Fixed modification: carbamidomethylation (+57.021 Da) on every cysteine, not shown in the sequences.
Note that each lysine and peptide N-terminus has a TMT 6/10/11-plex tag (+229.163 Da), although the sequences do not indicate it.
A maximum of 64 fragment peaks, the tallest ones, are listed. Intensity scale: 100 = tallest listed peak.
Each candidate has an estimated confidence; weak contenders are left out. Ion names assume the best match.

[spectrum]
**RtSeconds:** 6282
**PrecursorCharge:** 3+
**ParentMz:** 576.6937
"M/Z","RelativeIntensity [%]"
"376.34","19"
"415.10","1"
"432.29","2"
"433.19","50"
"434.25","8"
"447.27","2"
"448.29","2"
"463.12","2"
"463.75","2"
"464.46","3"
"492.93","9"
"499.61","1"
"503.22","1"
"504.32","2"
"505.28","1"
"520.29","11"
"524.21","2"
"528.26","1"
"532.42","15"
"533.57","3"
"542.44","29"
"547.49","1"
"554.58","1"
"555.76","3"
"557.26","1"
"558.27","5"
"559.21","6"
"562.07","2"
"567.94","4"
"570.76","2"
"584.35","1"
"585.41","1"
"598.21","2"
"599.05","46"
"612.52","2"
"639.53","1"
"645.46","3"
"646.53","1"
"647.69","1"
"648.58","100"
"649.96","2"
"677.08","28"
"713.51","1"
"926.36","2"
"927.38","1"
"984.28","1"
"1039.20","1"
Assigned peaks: 376.34 = y_1 +K | 433.19 = y_2 +G | 532.42 = y_3 +V | 645.46 = y_4 +L | 464.46 = b_7 2+ | 492.93 = b_8 2+ +G | 599.05 = b_10 2+ +VL | 648.58 = b_11 2+ +V | 677.08 = b_12 2+ +G | 570.76 = precursor-H2O 3+ | 434.25 = y_2 iso1 | 533.57 = y_3 iso1 | 646.53 = y_4 iso1
Peptide call: SITPAEVGVLVGK
Confidence: 0.99
PTMs: only the fixed ones
Formula: C73[13C]8H140N16[15N]2O22
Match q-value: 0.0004
From protein: Profilin-1 (Pfn1, P62962)
Protein's organism: Mus musculus
Precursor neutral mass: 1727.059 Da
Order taken from the database: S1-V7

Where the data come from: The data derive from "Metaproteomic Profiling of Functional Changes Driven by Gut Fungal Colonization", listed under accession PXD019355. The sample is from Mus musculus. Gnotobiotic mice were colonized with a bacterial consortium, a fungal consortium, both, or kept germ-free to study how gut fungi change the host proteome. Jejunal tissue was analysed with TMT 6-plex labelling, with several samples mixed in each run. Sample conditions: material: jejunal tissue. Digest: trypsin. Instrument: Orbitrap Fusion Lumos, CID. Fragment tolerance: 0.5 m/z.